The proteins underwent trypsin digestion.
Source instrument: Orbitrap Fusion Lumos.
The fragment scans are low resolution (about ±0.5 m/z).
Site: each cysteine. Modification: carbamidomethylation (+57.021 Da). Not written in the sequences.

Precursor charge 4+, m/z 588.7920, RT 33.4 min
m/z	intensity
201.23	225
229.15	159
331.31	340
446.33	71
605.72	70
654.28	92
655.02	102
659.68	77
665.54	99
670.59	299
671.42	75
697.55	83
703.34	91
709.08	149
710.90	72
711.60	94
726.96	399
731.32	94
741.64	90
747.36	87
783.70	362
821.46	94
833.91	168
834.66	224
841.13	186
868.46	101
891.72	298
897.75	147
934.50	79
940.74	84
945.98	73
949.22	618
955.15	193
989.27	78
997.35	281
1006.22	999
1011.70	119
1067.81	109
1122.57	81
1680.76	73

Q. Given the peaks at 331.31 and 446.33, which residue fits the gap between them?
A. Peak-to-peak difference 115.02; matches aspartate (D), residue mass 115.03.

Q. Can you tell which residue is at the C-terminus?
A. K, that is, lysine.

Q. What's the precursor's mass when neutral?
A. 2351.139 Da, calculated as (m/z − 1.00728) × 4.

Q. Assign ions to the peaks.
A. 331.31 is y3 | 446.33 is y4 | 868.46 is y8 | 605.72 is y10(2+) | 726.96 is y12(2+) | 783.70 is y13(2+) | 833.91 is y14(2+) | 891.72 is y15(2+) | 949.22 is y16(2+) | 1006.22 is y17(2+) | 709.08 is y18(3+) | 747.36 is y19(3+) | 229.15 is b2 | 1011.70 is b17(2+) | 201.23 is a2 | 670.59 is y11(2+) or y6 | 997.35 is y17-18(2+) or y17-17(2+)

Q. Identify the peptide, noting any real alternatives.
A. IDLNDDTLLERWPTHSDPSK (0.99)

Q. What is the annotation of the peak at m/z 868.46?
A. For m/z 868.46, the assignment is y8: the last 8 residues (PTHSDPSK), charge 1+.

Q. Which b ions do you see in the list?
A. b2 and b17.

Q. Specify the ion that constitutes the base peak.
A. m/z 1006.22 is assigned as y17(2+), that is, the last 17 residues (NDDTLLERWPTHSDPSK), charge 2+.